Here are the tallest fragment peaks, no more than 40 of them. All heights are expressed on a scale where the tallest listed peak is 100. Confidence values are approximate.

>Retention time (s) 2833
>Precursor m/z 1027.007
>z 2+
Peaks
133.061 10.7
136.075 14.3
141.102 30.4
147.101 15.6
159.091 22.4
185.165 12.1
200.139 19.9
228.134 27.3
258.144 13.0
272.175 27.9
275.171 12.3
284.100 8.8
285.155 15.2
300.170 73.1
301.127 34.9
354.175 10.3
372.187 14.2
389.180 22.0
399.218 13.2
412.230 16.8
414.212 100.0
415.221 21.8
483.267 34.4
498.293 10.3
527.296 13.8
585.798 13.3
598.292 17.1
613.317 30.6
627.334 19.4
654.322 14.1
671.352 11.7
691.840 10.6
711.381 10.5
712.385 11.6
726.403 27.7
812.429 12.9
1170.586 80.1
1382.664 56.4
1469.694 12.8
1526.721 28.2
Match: IWNLGSPDPNFTLDAHQK, high
Modifications: none; Elemental formula: C93H137N25O28; Matched intensity: 73%; Backbone bonds with an ion: 12 of 17; Precursor neutral mass: 2051.999 Da
What each peak is: b3 414.212 | y10 1170.586 | b2 300.170 | y12 1382.664 | WN internal 301.127 | y4 483.267 | y14 1526.721 | a2 272.175 | NL internal 228.134 | W immonium 159.091 | NL-28 internal 200.139 | y5 598.292 | y3 412.230 | NLG internal 285.155 | NLGS internal 372.187 | b6-17 654.322 | b4 527.296 | y10^2 585.798 | y2-17 258.144 | y7 812.429 | y13 1469.694 | y2 275.171 | b6 671.352 | y12^2 691.840 | y6 711.381

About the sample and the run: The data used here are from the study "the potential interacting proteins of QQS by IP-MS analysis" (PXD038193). Source species: Arabidopsis thaliana. Recorded for this sample: material: anthers; time: flower stage 12-15; genotype: QQS overexpression (35S:QQS-GFP); extract: anti-GFP immunoprecipitation. enzyme=trypsin. For these measurements the instrument was LTQ and fragmentation was done by HCD.